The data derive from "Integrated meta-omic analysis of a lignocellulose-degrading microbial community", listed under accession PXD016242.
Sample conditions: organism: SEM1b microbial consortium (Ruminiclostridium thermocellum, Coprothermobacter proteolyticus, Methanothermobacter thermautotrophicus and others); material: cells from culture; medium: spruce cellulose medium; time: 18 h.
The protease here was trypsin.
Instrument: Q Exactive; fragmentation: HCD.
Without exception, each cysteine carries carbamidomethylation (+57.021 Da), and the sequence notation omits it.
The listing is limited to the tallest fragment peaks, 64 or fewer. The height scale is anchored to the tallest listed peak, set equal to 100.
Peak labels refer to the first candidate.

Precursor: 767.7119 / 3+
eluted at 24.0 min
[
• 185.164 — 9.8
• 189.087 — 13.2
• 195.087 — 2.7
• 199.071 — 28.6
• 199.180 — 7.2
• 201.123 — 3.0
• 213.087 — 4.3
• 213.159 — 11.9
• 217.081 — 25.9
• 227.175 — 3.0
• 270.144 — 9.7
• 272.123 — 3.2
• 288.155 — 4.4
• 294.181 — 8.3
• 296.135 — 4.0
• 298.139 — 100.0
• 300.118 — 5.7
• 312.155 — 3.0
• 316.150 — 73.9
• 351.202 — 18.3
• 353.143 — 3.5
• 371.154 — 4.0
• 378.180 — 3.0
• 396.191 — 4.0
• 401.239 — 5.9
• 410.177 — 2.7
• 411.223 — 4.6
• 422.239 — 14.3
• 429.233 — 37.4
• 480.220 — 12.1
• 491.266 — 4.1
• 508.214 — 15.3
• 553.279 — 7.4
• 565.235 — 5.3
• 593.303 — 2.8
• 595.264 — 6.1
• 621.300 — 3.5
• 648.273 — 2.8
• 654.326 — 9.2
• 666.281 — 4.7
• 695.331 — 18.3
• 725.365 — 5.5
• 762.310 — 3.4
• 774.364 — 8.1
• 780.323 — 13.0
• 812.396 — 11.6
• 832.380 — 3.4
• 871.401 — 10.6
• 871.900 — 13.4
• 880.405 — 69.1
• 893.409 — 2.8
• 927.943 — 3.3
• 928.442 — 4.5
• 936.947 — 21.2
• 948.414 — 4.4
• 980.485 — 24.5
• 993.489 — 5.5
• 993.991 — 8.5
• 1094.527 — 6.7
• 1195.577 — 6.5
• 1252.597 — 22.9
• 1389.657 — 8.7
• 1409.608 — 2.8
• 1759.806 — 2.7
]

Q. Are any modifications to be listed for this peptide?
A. No modifications to list.

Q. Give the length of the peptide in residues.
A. A total of 23 residues.

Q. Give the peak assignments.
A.
185.16	int VI-28
189.09	a2
195.09	int HG
199.07	b2-18
199.18	int II-28
201.12	int TV
213.09	int PD
213.16	int VI
217.08	b2
227.18	int II
288.16	a3
294.18	y2
296.14	int SAH
298.14	b3-18
300.12	int PDS
316.15	b3
351.20	y3
371.15	int PDSA
401.24	a4
410.18	int HGTN
411.22	b4-18
422.24	y4
429.23	b4
508.21	int PDSAH
553.28	y5
565.24	int PDSAHG
654.33	y6
695.33	y14(2+)
725.37	y7
774.36	y16(2+)
812.40	y8
871.40	y18-18(2+)
871.90	y18-17(2+)
880.41	y18(2+)
927.94	y19-18(2+)
928.44	y19-17(2+)
936.95	y19(2+)
980.49	y10
993.49	y20(2+)
993.99	y20(2+) M+1
1094.53	y11
1195.58	y12
1252.60	y13
1389.66	y14
1759.81	y18

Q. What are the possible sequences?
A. DTVIIPDSAHGTNPASATMAGFK
Conf.: 0.99

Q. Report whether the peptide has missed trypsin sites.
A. The peptide contains none.

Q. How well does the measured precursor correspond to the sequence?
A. Using the theoretical m/z of 767.7108, one obtains an error of +1.4 ppm.